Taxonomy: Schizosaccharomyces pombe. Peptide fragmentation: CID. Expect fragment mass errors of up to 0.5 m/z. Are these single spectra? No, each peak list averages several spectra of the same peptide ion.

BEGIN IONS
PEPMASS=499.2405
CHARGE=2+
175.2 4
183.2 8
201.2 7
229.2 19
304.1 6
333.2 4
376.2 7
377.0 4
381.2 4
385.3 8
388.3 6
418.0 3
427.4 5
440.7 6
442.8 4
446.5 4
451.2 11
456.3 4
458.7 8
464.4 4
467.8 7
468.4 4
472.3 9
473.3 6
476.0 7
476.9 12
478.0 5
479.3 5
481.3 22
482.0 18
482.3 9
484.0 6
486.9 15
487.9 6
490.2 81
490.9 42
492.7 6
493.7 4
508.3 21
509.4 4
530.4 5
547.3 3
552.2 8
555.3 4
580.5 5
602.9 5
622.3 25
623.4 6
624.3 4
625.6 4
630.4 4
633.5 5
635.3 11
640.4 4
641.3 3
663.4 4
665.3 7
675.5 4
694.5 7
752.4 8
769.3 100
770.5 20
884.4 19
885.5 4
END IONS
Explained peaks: 175.2 -> y1 +R, 304.1 -> y2 +E, 451.2 -> y3 +F, 508.3 -> y4 +G, 622.3 -> y5 +N, 769.3 -> y6 +F, 385.3 -> y6++, 884.4 -> y7 +D, 229.2 -> b2 +ID, 376.2 -> b3 +F, 547.3 -> b5 +NG, 752.4 -> y6-NH3, 472.3 -> b4-H2O, 201.2 -> a2, 509.4 -> y4 M+1, 623.4 -> y5 M+1, 885.5 -> y7 M+1
Peptide matches:
1) IDFNGFER - confident
Molecular formula: C45H64N12O14
Cleavages seen: 7 of 7
Source protein: GTPase-activating protein gyp2 (gyp2, O94711)
Taxon: Schizosaccharomyces pombe
Stretches of unproven order: none